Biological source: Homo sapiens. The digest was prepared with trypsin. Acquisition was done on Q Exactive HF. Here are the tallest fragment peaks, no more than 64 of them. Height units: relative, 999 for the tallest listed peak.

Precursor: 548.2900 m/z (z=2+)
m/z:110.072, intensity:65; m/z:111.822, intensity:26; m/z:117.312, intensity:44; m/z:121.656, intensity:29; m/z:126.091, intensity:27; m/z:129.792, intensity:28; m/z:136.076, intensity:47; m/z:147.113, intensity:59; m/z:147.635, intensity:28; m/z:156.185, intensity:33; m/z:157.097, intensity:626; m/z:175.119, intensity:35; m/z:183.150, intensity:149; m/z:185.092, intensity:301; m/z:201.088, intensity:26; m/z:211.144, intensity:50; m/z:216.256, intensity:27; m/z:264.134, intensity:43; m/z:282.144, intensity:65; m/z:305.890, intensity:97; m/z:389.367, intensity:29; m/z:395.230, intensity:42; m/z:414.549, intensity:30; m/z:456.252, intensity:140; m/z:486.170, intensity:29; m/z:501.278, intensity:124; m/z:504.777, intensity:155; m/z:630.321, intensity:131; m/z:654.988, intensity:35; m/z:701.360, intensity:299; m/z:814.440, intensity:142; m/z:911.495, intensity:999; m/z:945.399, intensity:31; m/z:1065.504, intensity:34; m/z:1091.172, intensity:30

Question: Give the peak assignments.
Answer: y1 = 175.119, y5 = 501.278, y6 = 630.321, y7 = 701.360, y8 = 814.440, y9 = 911.495, y9^2+ = 456.252, y10^2+ = 504.777, b2 = 185.092, b3 = 282.144, b4 = 395.230, b3-18 = 264.134, a2 = 157.097, internal PL-28 = 183.150, internal AE = 201.088, internal PL = 211.144

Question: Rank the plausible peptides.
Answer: SPPLAETGAPR (prob. 0.99)

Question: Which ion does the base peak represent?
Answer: The identity of the m/z 911.495 peak is y9: the last 9 residues (PLAETGAPR), charge 1+.

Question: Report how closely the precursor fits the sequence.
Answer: The calculated value is m/z 548.2933, and the resulting error is -6.0 ppm.

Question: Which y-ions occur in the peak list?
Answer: y1, y5, y6, y7, y8, y9 and y10.

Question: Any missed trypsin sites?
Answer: No missed sites.